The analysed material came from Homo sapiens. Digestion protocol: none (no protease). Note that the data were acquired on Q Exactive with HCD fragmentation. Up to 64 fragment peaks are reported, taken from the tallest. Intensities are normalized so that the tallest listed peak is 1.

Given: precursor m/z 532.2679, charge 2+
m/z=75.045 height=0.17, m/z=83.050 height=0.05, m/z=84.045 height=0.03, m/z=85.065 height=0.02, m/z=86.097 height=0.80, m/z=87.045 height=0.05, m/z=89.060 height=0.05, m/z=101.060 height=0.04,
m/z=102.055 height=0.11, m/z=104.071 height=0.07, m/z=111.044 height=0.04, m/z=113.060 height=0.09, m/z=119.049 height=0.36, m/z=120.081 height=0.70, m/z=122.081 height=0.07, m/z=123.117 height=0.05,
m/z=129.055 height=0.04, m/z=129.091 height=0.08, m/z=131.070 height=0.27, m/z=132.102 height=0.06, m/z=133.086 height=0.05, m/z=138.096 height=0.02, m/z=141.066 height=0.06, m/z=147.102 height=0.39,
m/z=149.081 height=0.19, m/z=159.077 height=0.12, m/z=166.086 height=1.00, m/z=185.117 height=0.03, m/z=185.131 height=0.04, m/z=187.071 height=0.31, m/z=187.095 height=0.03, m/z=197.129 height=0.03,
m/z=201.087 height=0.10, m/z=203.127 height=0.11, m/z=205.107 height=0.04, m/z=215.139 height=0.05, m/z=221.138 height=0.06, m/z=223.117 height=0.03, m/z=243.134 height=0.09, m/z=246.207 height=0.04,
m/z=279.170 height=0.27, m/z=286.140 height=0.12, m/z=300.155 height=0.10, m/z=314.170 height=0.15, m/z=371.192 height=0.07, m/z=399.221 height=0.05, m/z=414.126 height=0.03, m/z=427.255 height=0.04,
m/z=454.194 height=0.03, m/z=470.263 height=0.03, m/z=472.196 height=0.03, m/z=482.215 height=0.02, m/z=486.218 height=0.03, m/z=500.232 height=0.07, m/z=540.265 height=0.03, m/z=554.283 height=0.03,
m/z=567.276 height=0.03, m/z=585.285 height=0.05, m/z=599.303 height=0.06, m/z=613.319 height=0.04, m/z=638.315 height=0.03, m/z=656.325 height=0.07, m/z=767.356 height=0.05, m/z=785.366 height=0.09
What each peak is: y1 at 166.086, y2 at 279.170, b2 at 187.071, b3 at 286.140, b6 at 585.285, b7 at 656.325, b8 at 785.366, b5-H2O at 454.194, b6-H2O at 567.276, b7-H2O at 638.315, b8-H2O at 767.356, a2 at 159.077, AE internal at 201.087, EL-CO internal at 215.139, EL internal at 243.134, GEL internal at 300.155, ELA internal at 314.170, GELA internal at 371.192, VGEL internal at 399.221, LAEL internal at 427.255, immonium E-H2O at 84.045, immonium L/I at 86.097, immonium E at 102.055, immonium F at 120.081
Candidate: GEVGELAELF
Confidence: 99%
Modified residues: none; Theoretical neutral mass: 1062.5233 Da; Mass error: -2.0 ppm; Bond coverage: 6 of 9; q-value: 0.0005; Protein match: dCTP pyrophosphatase 1 (DCTPP1, Q9H773); Observed mass: 1062.521 Da; Residues whose order the peaks leave open: G1-E2, G4-L6